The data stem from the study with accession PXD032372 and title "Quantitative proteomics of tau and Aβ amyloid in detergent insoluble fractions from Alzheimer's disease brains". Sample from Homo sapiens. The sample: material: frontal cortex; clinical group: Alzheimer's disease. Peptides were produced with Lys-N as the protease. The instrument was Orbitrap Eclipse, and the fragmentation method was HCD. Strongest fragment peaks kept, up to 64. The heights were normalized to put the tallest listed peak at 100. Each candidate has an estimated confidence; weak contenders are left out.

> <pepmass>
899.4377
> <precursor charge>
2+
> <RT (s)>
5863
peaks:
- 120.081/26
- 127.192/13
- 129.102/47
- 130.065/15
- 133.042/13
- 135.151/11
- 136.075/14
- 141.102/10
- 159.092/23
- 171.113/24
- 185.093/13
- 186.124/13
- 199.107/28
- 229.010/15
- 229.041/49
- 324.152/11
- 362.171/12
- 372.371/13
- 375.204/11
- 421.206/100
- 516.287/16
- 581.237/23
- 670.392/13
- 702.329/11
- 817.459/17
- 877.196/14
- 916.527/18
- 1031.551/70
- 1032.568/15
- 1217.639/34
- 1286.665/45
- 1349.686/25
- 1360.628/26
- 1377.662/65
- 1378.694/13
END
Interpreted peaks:
* 324.152 = y3
* 421.206 = y4
* 581.237 = y5
* 670.392 = b5
* 817.459 = b6
* 916.527 = b7
* 1031.551 = b8
* 516.287 = b8^2+
* 1217.639 = b9
* 1377.662 = b10
* 1360.628 = b10-NH3
* 171.113 = internal PT-CO
* 199.107 = internal PT
* 362.171 = internal FVD
* 120.081 = F immonium
* 133.042 = C(cam) immonium
* 159.092 = W immonium
First choice: K[+57.0215]RSIQFVDWC[+57.0215]PTGF
Confidence: tentative
Alternative assignments: [+57.0215]-KRSIQFVDWC[+57.0215]PTGF (tentative)